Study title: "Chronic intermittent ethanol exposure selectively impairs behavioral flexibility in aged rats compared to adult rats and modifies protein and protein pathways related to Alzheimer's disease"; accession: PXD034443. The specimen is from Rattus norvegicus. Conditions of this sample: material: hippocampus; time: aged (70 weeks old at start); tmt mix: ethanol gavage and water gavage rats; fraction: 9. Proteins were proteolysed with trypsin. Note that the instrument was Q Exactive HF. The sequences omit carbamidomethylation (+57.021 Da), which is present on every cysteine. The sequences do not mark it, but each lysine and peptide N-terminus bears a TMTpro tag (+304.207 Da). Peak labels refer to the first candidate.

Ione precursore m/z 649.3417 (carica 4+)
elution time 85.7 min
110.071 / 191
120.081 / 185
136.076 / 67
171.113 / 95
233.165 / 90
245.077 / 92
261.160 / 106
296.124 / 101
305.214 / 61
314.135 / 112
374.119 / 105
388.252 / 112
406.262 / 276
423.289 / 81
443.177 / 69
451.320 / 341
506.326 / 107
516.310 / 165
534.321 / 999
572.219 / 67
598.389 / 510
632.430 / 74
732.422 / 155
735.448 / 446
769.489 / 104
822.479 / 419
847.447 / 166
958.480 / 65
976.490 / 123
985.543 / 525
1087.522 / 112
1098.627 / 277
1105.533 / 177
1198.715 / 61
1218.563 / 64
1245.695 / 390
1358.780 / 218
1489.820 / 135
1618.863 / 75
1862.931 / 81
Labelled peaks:
mz,ion
110.071,Imm-H
120.081,Imm-F
136.076,Imm-Y
233.165,int(LF-CO)
245.077,int(DE)
261.160,int(LF)
296.124,int(PTD-H2O)
305.214,intact tag
314.135,int(PTD)
374.119,int(DEE)
406.262,b1
443.177,int(PTDE)
451.320,y1
506.326,a2
516.310,b2-H2O
534.321,b2
572.219,int(PTDEE)
598.389,y2
732.422,b4
735.448,y3
822.479,y4
847.447,b5
958.480,b6-H2O
976.490,b6
985.543,y5
1087.522,b7-H2O
1098.627,y6
1105.533,b7
1218.563,b8-H2O
1245.695,y7
1358.780,y8
1489.820,y9
1618.863,y10
1862.931,y12
ID: TQPTDEEMLFIYSHFK 0.99
Elemental formula: C107[13C]14H182N22[15N]4O34S | Matched intensity: 93% | Bonds covered: 14 of 15 | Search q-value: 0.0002 | Taxon: Rattus norvegicus | Residues whose order the peaks leave open: P3-T4